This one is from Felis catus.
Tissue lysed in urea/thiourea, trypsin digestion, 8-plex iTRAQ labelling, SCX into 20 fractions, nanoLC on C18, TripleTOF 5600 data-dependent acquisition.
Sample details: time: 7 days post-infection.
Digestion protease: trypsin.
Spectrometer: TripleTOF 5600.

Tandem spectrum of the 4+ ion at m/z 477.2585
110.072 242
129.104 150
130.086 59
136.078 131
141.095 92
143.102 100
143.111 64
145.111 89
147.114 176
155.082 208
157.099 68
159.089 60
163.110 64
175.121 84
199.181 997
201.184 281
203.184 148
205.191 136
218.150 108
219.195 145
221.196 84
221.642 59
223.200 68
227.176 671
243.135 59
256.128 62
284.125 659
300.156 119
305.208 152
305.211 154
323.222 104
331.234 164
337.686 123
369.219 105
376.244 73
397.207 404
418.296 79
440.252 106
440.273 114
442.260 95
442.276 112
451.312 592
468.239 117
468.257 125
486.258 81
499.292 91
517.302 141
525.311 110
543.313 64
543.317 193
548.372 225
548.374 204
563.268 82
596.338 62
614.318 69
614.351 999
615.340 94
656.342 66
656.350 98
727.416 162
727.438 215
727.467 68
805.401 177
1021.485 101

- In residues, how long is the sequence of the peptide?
  It contains 11 residues.

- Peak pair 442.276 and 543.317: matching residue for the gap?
  The spacing of 101.041 matches threonine (T), whose residue mass is 101.048.

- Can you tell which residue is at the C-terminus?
  K, lysine.

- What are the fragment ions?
  y1 (451.312), y2 (548.372), b1 (442.276), b1^2 (221.642), b2 (543.317), b3^2 (337.686), b4 (805.401), b2-H2O (525.311), b3-H2O (656.350), b6-H2O (1021.485), immonium H (110.072), tag ion (305.211)

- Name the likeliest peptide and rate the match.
  (+304.21)-HTMMFSATFPK(+304.21) (0.99)